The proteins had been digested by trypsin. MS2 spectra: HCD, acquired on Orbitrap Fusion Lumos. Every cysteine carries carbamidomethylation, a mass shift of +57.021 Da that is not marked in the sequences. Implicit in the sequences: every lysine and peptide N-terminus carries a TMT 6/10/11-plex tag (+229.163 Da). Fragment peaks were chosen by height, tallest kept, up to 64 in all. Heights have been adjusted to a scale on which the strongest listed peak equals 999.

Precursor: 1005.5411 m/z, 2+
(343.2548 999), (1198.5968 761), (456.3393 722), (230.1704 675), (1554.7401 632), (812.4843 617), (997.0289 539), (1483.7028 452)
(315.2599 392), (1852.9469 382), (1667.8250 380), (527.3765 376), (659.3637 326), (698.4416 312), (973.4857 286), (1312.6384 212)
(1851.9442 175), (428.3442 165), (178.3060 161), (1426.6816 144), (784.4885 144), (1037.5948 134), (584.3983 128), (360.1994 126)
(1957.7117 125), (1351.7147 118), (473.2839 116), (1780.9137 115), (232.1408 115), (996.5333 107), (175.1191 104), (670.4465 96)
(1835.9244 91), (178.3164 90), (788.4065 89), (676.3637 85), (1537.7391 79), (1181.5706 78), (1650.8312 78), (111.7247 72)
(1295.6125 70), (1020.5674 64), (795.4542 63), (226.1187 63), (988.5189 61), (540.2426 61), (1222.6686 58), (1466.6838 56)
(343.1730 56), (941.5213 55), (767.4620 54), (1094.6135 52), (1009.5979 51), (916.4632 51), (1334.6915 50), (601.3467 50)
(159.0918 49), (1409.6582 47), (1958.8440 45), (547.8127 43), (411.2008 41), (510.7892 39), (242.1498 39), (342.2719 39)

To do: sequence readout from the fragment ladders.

Precursor: m/z 1005.5411; charge: 2+; neutral mass: 2009.068 Da.

y ladder from the C-terminus, baseline water + proton = 19.018:
y1 175.1191: +156.1013 = R
y2 232.1408: +57.0217 = G
y3 360.1994: +128.0586 = Q
y4 473.2839: +113.0845 = L/I
y5 659.3637: +186.0798 = W
y6 788.4065: +129.0428 = E
y7 916.4632: +128.0567 = Q
y8 973.4857: +57.0225 = G
y10 1198.5968: +225.1111 = a gap, perhaps P + Q
y11 1312.6384: +114.0416 = N
y12 1426.6816: +114.0432 = N
y13 1483.7028: +57.0212 = G
y14 1554.7401: +71.0373 = A
y15 1667.8250: +113.0849 = L/I
MH+ - last y ion: 342.25 = L/I with the terminal +229.16

The b ions, taken from the N-terminus, build up from a proton (1.007):
b1 343.2548: +342.2475 = L/I with the terminal +229.16
b2 456.3393: +113.0845 = L/I
b3 527.3765: +71.0372 = A
b4 584.3983: +57.0218 = G
b5 698.4416: +114.0433 = N
b6 812.4843: +114.0427 = N
b8 1037.5948: +225.1105 = a gap, perhaps P + Q
b9 1094.6135: +57.0187 = G
b10 1222.6686: +128.0551 = Q
b11 1351.7147: +129.0461 = E

Reading, N- to C-terminus: LLAGNN{225.1105}GQEWLQGR (unresolved stretches are given as masses). Each L may be isoleucine.

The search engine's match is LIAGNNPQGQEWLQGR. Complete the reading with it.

PQ weighs 225.111, for the gap of 225.1105.
Whole peptide: calculated 2009.065 Da, measured 2009.068.

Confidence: 99%
Peak annotations: immonium W = 159.09, y1 = 175.12, int. PQ = 226.12, intact tag = 230.17, y2 = 232.14, int. LQ = 242.15, a1 = 315.26, y3-NH3 = 343.17, b1 = 343.25, y3 = 360.20, int. PQGQ = 411.20, a2 = 428.34, b2 = 456.34, y4 = 473.28, b3 = 527.38, int. PQGQE = 540.24, b4 = 584.40, y5 = 659.36, a5 = 670.45, b5 = 698.44, a6 = 784.49, y6 = 788.41, b6-NH3 = 795.45, b6 = 812.48, y7 = 916.46, y8 = 973.49, p-H2O^2 = 996.53, p-NH3^2 = 997.03, a8 = 1009.60, b8-NH3 = 1020.57, b8 = 1037.59, b9 = 1094.61, y10-NH3 = 1181.57, y10 = 1198.60, b10 = 1222.67, y11-NH3 = 1295.61, y11 = 1312.64, b11-NH3 = 1334.69, b11 = 1351.71, y12-NH3 = 1409.66, y12 = 1426.68, y13-NH3 = 1466.68, y13 = 1483.70, y14 = 1554.74, y15 = 1667.83